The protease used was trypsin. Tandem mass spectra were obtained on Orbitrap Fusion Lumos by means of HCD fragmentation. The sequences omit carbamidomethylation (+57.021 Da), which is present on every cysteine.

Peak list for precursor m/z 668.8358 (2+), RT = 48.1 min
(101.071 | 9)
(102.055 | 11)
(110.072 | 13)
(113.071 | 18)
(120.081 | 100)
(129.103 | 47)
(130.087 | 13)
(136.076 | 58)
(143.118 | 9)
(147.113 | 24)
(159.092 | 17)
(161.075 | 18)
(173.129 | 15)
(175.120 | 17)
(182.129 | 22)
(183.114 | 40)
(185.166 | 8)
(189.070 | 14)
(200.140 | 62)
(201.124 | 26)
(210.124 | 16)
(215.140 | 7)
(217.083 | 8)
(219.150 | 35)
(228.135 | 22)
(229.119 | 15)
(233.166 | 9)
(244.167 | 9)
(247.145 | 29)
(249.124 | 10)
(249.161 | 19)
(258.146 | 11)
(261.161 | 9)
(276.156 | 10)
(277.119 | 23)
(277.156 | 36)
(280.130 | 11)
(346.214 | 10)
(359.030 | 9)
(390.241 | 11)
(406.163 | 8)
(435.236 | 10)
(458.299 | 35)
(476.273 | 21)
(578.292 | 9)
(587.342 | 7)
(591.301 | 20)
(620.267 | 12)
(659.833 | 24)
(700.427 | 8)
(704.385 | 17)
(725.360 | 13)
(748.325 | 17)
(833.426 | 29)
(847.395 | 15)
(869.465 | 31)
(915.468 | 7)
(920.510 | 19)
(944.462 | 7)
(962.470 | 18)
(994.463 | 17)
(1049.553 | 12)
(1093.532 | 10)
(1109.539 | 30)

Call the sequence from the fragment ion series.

Neutral precursor mass: 1335.657 Da, from m/z 668.8358 at charge 2+.

The y series is read from the C-terminus and starts from water plus a proton (19.018):
y1 147.113: +128.095 = K
y2 276.156: +129.043 = E
y4 476.273: +200.117 = a gap that could be L/I + S, or T + V
y5 591.301: +115.028 = D
y6 704.385: +113.084 = L/I
y7 833.426: +129.041 = E
y8 962.470: +129.044 = E
y9 1109.539: +147.069 = F
How far from the last y ion to MH+? 227.13 = a gap that could be A + R, or L/I + N, or Q + V

Result: [gap 227.13]FEELD[gap 200.117]EK, incomplete where a mass is shown. L stands for leucine or isoleucine, which have the same mass.

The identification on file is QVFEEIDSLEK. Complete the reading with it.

QV weighs 227.127, for the gap of 227.13.
SL weighs 200.116, for the gap of 200.117.
Peptide mass: 1335.656 Da (calculated).

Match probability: 99%
Annotation:
* 101.071 = a1
* 102.055 = Imm-E
* 120.081 = Imm-F
* 129.103 = y1-H2O
* 130.087 = y1-NH3
* 147.113 = y1
* 200.140 = a2
* 210.124 = b2-H2O
* 228.135 = b2
* 258.146 = y2-H2O
* 276.156 = y2
* 406.163 = int. FEE
* 476.273 = y4
* 591.301 = y5
* 659.833 = precursor-H2O++
* 704.385 = y6
* 833.426 = y7
* 944.462 = y8-H2O
* 962.470 = y8
* 1109.539 = y9
Likely co-fragmented peptide: GMVEGYIEPLTK, 2+, precursor 668.84. Ions: b2 189.070, y4 458.299, y5 587.342, y6 700.427, y8 920.510, y9 1049.553